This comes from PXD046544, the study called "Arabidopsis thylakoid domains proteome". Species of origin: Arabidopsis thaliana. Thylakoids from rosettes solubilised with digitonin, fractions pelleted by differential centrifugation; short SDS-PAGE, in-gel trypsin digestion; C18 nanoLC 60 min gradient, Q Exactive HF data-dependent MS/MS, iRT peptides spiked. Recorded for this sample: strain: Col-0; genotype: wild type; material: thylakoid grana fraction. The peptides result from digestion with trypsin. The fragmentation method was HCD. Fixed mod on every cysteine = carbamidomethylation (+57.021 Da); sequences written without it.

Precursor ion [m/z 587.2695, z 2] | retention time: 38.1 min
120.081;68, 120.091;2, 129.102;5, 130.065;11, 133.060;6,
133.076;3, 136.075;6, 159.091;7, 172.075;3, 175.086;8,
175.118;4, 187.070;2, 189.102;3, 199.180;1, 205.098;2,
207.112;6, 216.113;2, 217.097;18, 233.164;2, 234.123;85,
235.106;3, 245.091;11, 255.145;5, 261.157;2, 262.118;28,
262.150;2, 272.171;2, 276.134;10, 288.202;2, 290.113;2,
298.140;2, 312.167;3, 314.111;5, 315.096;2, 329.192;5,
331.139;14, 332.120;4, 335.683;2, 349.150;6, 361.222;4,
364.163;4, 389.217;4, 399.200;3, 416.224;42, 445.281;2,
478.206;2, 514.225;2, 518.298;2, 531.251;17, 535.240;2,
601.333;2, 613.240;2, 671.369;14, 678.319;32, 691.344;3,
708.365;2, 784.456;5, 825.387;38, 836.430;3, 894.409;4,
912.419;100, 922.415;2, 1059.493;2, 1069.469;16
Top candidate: NFSFFDSGPR (secure)
Elemental formula: C54H72N14O16
Precursor error: -0.5 ppm
Intensity explained: 77%
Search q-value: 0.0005
From protein: NAD(P)H-quinone oxidoreductase chain 4, chloroplastic (ndhD, P26288)
Position in protein: 451-460
Species: Arabidopsis thaliana
Neutral mass: 1172.524 Da
Peak assignments:
* 175.118 = y1
* 272.171 = y2
* 329.192 = y3
* 416.224 = y4
* 531.251 = y5
* 678.319 = y6
* 825.387 = y7
* 912.419 = y8
* 1059.493 = y9
* 262.118 = b2
* 349.150 = b3
* 255.145 = y2-NH3
* 312.167 = y3-NH3
* 399.200 = y4-NH3
* 514.225 = y5-NH3
* 894.409 = y8-H2O
* 245.091 = b2-NH3
* 331.139 = b3-H2O
* 332.120 = b3-NH3
* 478.206 = b4-H2O
* 234.123 = a2
* 207.112 = int. FS-CO
* 217.097 = int. FS-H2O
* 235.106 = int. FS
* 120.081 = F immonium